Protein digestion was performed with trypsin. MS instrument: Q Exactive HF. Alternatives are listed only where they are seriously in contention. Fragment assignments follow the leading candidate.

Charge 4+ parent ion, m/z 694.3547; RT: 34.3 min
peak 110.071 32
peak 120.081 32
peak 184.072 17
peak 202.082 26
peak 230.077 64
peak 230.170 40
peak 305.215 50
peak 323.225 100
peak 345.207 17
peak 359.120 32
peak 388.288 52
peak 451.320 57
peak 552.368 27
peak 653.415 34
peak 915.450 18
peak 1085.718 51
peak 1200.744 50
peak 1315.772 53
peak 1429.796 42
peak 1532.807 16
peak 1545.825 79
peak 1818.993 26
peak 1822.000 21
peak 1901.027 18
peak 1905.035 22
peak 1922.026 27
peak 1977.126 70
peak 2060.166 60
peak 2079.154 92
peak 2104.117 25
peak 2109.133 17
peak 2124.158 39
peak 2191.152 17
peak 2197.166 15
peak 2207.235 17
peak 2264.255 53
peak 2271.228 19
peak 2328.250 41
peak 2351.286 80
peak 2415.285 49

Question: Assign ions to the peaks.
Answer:
mz,ion
451.32,y1+
552.37,y2+
653.42,y3+
1085.72,y4+
1200.74,y5+
1315.77,y6+
1545.83,y8+
230.08,b2+
359.12,b3+
202.08,a2+
120.08,immonium F
305.22,tag ion

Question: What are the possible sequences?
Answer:
#1 NDESGFM[Oxidation]K[TMTpro]DDDDK[TMTpro]TTK[TMTpro] | 99%

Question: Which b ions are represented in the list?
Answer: b2 and b3.

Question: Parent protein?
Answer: Pro-MCH (Pmch, P14200), residues 68 to 83.

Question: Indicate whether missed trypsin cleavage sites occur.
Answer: 2 missed: after K8 and K13.